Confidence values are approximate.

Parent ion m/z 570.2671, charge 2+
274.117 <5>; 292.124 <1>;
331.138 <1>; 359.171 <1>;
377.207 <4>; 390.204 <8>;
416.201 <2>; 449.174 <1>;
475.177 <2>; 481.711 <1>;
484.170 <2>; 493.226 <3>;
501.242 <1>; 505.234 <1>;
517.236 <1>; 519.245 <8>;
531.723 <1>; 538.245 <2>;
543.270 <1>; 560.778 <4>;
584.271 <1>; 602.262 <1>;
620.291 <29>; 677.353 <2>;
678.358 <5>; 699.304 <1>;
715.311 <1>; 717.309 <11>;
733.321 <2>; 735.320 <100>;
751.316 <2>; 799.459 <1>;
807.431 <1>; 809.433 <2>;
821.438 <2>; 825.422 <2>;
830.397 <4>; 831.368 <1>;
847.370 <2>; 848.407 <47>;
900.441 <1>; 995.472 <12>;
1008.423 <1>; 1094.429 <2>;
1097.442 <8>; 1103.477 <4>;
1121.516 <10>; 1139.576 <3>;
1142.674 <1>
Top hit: GSFLDTESQR
Reliability: confident, 99%
Cleavages seen: 6 of 9
Protein: SUR7-domain-containing protein (PDIGIT_LOCUS8899, A0A9W4UG22)
Taxon: Periconia digitata
Observed mass: 1138.520 Da
Order not fixed by the main ion series: G1-S2, S8-R10
Ions assigned: 274.117 -> b3-H2O, 292.124 -> b3, 390.204 -> y3, 416.201 -> y7-NH3^2, 501.242 -> y4-H2O, 519.245 -> y4, 620.291 -> y5, 717.309 -> y6-H2O, 735.320 -> y6, 830.397 -> y7-H2O, 831.368 -> y7-NH3, 848.407 -> y7, 995.472 -> y8

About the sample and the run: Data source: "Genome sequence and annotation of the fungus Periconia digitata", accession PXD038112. The sample analysed here came from Periconia digitata. Experimental condition: strain: Y3 (CNCM I-4278); material: mycelium. Digestion protease: trypsin. Acquisition instrument: timsTOF Pro.